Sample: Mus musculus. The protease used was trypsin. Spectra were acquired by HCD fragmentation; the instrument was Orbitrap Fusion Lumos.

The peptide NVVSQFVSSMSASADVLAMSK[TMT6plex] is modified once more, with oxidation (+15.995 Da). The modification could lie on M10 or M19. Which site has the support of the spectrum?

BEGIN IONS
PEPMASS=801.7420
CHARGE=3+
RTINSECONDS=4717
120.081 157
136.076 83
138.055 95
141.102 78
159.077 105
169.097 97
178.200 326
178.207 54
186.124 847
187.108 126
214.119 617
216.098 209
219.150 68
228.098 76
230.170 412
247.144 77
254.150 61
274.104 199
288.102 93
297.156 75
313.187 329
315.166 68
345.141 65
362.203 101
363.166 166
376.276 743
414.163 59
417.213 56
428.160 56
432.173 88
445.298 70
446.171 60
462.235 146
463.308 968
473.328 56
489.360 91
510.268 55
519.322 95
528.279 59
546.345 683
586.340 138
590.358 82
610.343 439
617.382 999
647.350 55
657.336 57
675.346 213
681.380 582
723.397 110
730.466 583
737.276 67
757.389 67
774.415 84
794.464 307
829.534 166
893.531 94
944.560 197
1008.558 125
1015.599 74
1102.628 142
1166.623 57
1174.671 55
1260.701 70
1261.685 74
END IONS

Looking at y3 at 610.343, y4 at 681.380 and y5 at 794.464, the match is with M19, not with M10. Modified at M19: NVVSQFVSSMSASADVLAM[Oxidation]SK[TMT6plex].

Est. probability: 0.99
Fragment ions: 617.38 -> y4-CH4SO, 463.31 -> y2, 186.12 -> a2, 376.28 -> y1, 546.35 -> y3-CH4SO, 214.12 -> b2, 730.47 -> y5-CH4SO, 681.38 -> y4, 610.34 -> y3, 230.17 -> tag ion, 313.19 -> b3, 794.46 -> y5, 675.35 -> b6, 216.10 -> int(SQ), 274.10 -> int(SAD), 944.56 -> y7-CH4SO, 829.53 -> y6-CH4SO, 363.17 -> int(SQF), 120.08 -> F immonium, 462.24 -> int(VSQF), 1102.63 -> y9-CH4SO, 187.11 -> int(VS), 1008.56 -> y7, 159.08 -> int(SA), 169.10 -> int(VS-H2O), 893.53 -> y6, 774.42 -> b7, 247.14 -> int(FV), 297.16 -> int(VSQ-H2O), 1015.60 -> y8-CH4SO, 445.30 -> y2-H2O, 1260.70 -> y11-CH4SO, 315.17 -> int(VSQ), 219.15 -> int(FV-CO), 757.39 -> b7-NH3, 345.14 -> int(ASAD), 528.28 -> b5, 1166.62 -> y9, 657.34 -> b6-H2O, 510.27 -> b5-H2O, 647.35 -> a6